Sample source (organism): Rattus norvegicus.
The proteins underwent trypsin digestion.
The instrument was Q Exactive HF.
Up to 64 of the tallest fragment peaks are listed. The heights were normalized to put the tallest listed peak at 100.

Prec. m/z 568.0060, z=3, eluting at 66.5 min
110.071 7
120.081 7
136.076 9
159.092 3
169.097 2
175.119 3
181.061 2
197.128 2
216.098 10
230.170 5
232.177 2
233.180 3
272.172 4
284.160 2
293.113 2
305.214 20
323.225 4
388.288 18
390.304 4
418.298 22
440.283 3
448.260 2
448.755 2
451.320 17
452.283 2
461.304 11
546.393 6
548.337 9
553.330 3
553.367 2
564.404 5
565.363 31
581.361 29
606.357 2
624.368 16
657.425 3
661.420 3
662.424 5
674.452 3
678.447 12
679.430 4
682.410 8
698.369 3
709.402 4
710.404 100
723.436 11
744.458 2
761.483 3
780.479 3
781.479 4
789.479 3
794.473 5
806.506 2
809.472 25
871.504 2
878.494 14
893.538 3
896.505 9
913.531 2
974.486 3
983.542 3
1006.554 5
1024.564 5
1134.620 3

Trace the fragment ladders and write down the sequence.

The precursor has m/z 568.0060 and charge 3+, which gives a neutral mass of 1700.996 Da.

With water plus a proton (19.018) as the starting point, the y ladder from the C-terminus reads:
y2 565.363: +546.345 = perhaps K(+304.21) + N (order unknown)
y3 678.447: +113.084 = L/I
y4 806.506: +128.059 = Q
y5 893.538: +87.032 = S
MH+ - last y ion: 808.47 = a gap, left open

b ladder, read from the N-terminal end, beginning with a proton (1.007):
b1 418.298: +417.291 = L/I with the terminal +304.21
b2 581.361: +163.063 = Y
b3 710.404: +129.043 = E
b4 809.472: +99.068 = V
b5 896.505: +87.033 = S
b6 1024.564: +128.059 = Q
Difference between MH+ less water and the last b ion: 659.43 = a gap, left open

Reading, N- to C-terminus: [+304.2071]-LYEVSQL[546.345 Da] (unresolved stretches are given as masses). Mass does not tell L from I, so L stands for either.

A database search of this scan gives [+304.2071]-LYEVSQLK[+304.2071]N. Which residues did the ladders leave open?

- K[+304.2071]N: calculated 546.345, observed 546.345
Its calculated mass is 1700.996 Da, and the precursor gives 1700.996.

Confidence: 99%
Ion assignments:
136.076,Imm-Y
216.098,SQ internal
293.113,YE internal
305.214,tag ion
390.304,a1
418.298,b1
546.393,LK[+304.2071] internal
548.337,y2-NH3
553.367,a2
565.363,y2
581.361,b2
661.420,y3-NH3
674.452,QLK[+304.2071] internal
678.447,y3
682.410,a3
710.404,b3
761.483,SQLK[+304.2071] internal
781.479,a4
789.479,y4-NH3
806.506,y4
809.472,b4
878.494,b5-H2O
893.538,y5
896.505,b5
1006.554,b6-H2O
1024.564,b6